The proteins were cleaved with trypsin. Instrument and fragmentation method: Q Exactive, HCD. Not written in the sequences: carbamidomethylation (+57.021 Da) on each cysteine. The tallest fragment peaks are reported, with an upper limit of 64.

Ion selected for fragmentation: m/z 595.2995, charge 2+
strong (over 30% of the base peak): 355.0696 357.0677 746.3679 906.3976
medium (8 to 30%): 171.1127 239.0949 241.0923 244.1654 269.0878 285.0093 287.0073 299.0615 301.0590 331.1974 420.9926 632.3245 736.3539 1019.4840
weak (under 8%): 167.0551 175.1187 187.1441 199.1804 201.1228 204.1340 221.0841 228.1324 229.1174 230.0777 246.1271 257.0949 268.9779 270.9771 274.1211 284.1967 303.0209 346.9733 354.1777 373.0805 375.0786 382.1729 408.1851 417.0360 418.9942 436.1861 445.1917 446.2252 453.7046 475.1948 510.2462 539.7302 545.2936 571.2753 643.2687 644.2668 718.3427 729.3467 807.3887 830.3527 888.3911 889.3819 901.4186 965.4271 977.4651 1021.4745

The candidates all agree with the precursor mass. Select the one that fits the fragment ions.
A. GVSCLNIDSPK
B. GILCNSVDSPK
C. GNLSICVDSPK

Which one? B, GILCNSVDSPK. Matched fragment ions of the b and y series: 3 for A, 12 for B and 4 for C.

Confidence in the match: 99%
Fragment assignments: 906.3976 is y8; 746.3679 is y7; 1019.4840 is y9; 171.1127 is b2; 244.1654 is y2; 331.1974 is y3; 632.3245 is y6; 446.2252 is y4; 510.2462 is y9++; 453.7046 is y8++; 284.1967 is b3; 545.2936 is y5; 729.3467 is y7-NH3; 445.1917 is y8-NH3++; 888.3911 is y8-H2O; 475.1948 is internal LCNS